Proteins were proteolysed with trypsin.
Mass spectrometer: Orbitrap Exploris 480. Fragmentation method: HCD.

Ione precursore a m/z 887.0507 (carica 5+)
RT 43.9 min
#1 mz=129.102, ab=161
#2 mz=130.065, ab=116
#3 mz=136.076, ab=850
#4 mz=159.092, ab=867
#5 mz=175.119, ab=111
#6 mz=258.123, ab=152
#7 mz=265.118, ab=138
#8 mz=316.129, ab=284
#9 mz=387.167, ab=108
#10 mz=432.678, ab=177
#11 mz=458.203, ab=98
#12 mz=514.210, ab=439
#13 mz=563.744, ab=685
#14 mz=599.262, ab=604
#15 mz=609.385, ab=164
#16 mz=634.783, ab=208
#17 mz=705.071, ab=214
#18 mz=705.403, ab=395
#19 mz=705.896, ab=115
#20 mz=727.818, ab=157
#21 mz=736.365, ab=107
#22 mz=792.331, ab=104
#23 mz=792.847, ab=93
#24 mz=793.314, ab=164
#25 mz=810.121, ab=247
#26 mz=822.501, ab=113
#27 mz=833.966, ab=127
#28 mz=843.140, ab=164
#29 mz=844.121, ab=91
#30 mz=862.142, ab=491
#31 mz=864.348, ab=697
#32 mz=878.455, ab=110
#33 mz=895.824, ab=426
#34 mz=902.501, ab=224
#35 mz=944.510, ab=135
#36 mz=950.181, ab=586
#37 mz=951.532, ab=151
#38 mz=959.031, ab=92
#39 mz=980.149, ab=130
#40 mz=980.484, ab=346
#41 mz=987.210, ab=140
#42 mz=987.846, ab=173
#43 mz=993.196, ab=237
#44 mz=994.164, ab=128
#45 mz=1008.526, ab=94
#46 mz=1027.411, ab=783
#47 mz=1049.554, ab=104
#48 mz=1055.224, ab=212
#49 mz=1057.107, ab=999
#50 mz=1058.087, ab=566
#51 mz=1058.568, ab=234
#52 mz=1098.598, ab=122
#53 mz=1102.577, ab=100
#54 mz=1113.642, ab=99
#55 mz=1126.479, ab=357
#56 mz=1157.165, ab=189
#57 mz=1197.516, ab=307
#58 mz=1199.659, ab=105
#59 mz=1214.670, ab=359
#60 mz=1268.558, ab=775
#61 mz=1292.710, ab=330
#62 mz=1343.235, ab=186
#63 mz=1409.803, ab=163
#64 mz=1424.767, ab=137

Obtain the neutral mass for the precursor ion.
The m/z less the proton mass (1.00728), all multiplied by 5, is 4430.217 Da.

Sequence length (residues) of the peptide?
The peptide has 38 residues.

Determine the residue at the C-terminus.
R, that is, arginine.

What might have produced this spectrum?
RNDDEYAYVAAWEYTGVDSLPVLHKEPLTFENVHLAIR (prob. 0.99)

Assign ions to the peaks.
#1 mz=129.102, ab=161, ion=unassigned
#2 mz=130.065, ab=116, ion=unassigned
#3 mz=136.076, ab=850, ion=imm Y
#4 mz=159.092, ab=867, ion=imm W
#5 mz=175.119, ab=111, ion=y1
#6 mz=258.123, ab=152, ion=internal AW
#7 mz=265.118, ab=138, ion=internal YT
#8 mz=316.129, ab=284, ion=internal WE
#9 mz=387.167, ab=108, ion=internal AWE
#10 mz=432.678, ab=177, ion=b7++
#11 mz=458.203, ab=98, ion=internal AAWE
#12 mz=514.210, ab=439, ion=b8++
#13 mz=563.744, ab=685, ion=b9++
#14 mz=599.262, ab=604, ion=b10++
#15 mz=609.385, ab=164, ion=y5
#16 mz=634.783, ab=208, ion=b11++
#17 mz=705.071, ab=214, ion=y18+++
#18 mz=705.403, ab=395, ion=y12++
#19 mz=705.896, ab=115, ion=unassigned
#20 mz=727.818, ab=157, ion=b12++
#21 mz=736.365, ab=107, ion=unassigned
#22 mz=792.331, ab=104, ion=b13++
#23 mz=792.847, ab=93, ion=unassigned
#24 mz=793.314, ab=164, ion=b6
#25 mz=810.121, ab=247, ion=y21+++
#26 mz=822.501, ab=113, ion=y7
#27 mz=833.966, ab=127, ion=y14++
#28 mz=843.140, ab=164, ion=y22+++
#29 mz=844.121, ab=91, ion=unassigned
#30 mz=862.142, ab=491, ion=y23+++
#31 mz=864.348, ab=697, ion=b7
#32 mz=878.455, ab=110, ion=unassigned
#33 mz=895.824, ab=426, ion=y24+++
#34 mz=902.501, ab=224, ion=y15++
#35 mz=944.510, ab=135, ion=unassigned
#36 mz=950.181, ab=586, ion=y25+++
#37 mz=951.532, ab=151, ion=y8
#38 mz=959.031, ab=92, ion=y16++
#39 mz=980.149, ab=130, ion=unassigned
#40 mz=980.484, ab=346, ion=unassigned
#41 mz=987.210, ab=140, ion=unassigned
#42 mz=987.846, ab=173, ion=unassigned
#43 mz=993.196, ab=237, ion=y26+++
#44 mz=994.164, ab=128, ion=unassigned
#45 mz=1008.526, ab=94, ion=unassigned
#46 mz=1027.411, ab=783, ion=b8
#47 mz=1049.554, ab=104, ion=unassigned
#48 mz=1055.224, ab=212, ion=y27+++
#49 mz=1057.107, ab=999, ion=y18++
#50 mz=1058.087, ab=566, ion=unassigned
#51 mz=1058.568, ab=234, ion=unassigned
#52 mz=1098.598, ab=122, ion=y9
#53 mz=1102.577, ab=100, ion=y29+++
#54 mz=1113.642, ab=99, ion=y19++
#55 mz=1126.479, ab=357, ion=b9
#56 mz=1157.165, ab=189, ion=y20++
#57 mz=1197.516, ab=307, ion=b10
#58 mz=1199.659, ab=105, ion=y10
#59 mz=1214.670, ab=359, ion=y21++
#60 mz=1268.558, ab=775, ion=b11
#61 mz=1292.710, ab=330, ion=y23++
#62 mz=1343.235, ab=186, ion=y24++
#63 mz=1409.803, ab=163, ion=y12
#64 mz=1424.767, ab=137, ion=y25++

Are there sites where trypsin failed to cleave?
missed=2; after R1 and K25.

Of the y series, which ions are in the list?
y1, y5, y7, y8, y9, y10, y12, y14, y15, y16, y18, y19, y20, y21, y22, y23, y24, y25, y26, y27 and y29.